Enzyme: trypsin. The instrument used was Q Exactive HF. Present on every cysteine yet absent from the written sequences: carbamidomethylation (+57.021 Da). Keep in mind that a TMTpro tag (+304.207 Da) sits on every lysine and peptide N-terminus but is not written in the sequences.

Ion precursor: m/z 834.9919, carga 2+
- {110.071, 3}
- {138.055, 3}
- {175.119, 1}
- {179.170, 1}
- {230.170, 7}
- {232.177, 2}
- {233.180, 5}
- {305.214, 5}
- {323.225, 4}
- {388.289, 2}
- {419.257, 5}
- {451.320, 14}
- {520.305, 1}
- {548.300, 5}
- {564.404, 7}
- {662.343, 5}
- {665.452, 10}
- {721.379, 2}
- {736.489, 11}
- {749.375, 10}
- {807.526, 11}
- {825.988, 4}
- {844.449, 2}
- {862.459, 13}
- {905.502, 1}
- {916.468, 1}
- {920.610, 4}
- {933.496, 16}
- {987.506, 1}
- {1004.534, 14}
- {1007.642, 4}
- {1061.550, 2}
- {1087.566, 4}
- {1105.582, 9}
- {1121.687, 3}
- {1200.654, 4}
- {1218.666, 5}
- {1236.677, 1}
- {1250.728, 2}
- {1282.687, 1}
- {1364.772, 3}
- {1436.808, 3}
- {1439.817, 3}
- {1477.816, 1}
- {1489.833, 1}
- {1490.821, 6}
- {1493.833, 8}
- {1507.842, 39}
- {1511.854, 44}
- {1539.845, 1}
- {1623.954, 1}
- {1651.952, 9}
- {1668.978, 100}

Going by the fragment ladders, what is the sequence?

The 2+ precursor ion, m/z 834.9919, has neutral mass 1667.969 Da.

y series, read from the C-terminus, beginning at water plus a proton (19.018):
y1 451.320: +432.302 = K(+304.21)
y2 564.404: +113.084 = L/I
y3 665.452: +101.048 = T
y4 736.489: +71.037 = A
y5 807.526: +71.037 = A
y6 920.610: +113.084 = L/I
y7 1007.642: +87.032 = S
y8 1121.687: +114.045 = N
y9 1250.728: +129.041 = E
The last y ion falls 418.25 short of MH+, which corresponds to N with the terminal +304.21

b-ion series, N-terminus onward, starting at 1.007 (a proton):
b1 419.257: +418.250 = N with the terminal +304.21
b2 548.300: +129.043 = E
b3 662.343: +114.043 = N
b4 749.375: +87.032 = S
b5 862.459: +113.084 = L/I
b6 933.496: +71.037 = A
b7 1004.534: +71.038 = A
b8 1105.582: +101.048 = T
b9 1218.666: +113.084 = L/I
End of the b ladder to MH+ - H2O: 432.30 = K(+304.21)

Match = NENSLAATLK, mass (calc.) = 1667.970 Da. The mass differences alone cannot distinguish L from I.

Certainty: 99%
Annotated peaks: 451.320: y(1); 564.404: y(2); 665.452: y(3); 736.489: y(4); 807.526: y(5); 920.610: y(6); 1007.642: y(7); 1121.687: y(8); 1250.728: y(9); 419.257: b(1); 548.300: b(2); 662.343: b(3); 749.375: b(4); 862.459: b(5); 933.496: b(6); 1004.534: b(7); 1105.582: b(8); 1218.666: b(9); 844.449: b(5)-H2O; 916.468: b(6)-NH3; 987.506: b(7)-NH3; 1087.566: b(8)-H2O; 1200.654: b(9)-H2O; 520.305: a(2); 721.379: a(4); 905.502: a(6); 825.988: precursor-H2O 2+; 1668.978: precursor; 305.214: tag ion